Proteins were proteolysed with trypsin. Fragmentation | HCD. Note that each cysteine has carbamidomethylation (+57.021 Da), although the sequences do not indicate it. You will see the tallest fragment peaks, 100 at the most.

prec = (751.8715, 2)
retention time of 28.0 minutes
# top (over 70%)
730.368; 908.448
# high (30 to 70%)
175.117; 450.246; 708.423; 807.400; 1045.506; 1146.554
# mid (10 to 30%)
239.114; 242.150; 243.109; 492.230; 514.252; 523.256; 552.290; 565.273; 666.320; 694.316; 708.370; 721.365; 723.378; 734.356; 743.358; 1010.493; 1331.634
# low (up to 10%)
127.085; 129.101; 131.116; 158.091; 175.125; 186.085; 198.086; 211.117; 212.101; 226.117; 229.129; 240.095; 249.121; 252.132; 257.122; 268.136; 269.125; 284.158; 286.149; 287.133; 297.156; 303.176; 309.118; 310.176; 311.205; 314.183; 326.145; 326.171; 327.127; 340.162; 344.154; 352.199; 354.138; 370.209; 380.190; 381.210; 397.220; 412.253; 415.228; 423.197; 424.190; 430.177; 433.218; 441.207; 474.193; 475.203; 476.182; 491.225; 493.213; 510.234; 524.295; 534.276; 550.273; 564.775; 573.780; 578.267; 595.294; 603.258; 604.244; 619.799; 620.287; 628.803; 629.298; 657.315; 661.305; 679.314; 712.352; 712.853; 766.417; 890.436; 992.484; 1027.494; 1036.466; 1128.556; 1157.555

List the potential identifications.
{"[+43.0058]-KGQTHTLEDFQR": "99%"}

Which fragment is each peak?
175.117: y_1 | 303.176: y_2 | 450.246: y_3 | 565.273: y_4 | 694.316: y_5 | 807.400: y_6 | 908.448: y_7 | 1045.506: y_8 | 523.256: y_8^2 | 1146.554: y_9 | 573.780: y_9^2 | 1331.634: y_11 | 666.320: y_11^2 | 229.129: b_2 | 595.294: b_5 | 158.091: y_1-NH3 | 286.149: y_2-NH3 | 433.218: y_3-NH3 | 890.436: y_7-H2O | 1027.494: y_8-H2O | 514.252: y_8-H2O^2 | 564.775: y_9-H2O^2 | 628.803: y_10-H2O^2 | 629.298: y_10-NH3^2 | 657.315: y_11-H2O^2 | 211.117: b_2-H2O | 212.101: b_2-NH3 | 340.162: b_3-NH3 | 441.207: b_4-NH3 | 578.267: b_5-NH3 | 679.314: b_6-NH3 | 1036.466: b_9-NH3 | 743.358: p-NH3^2 | 239.114: TH internal | 269.125: GQT-H2O internal | 287.133: GQT internal | 352.199: HTL internal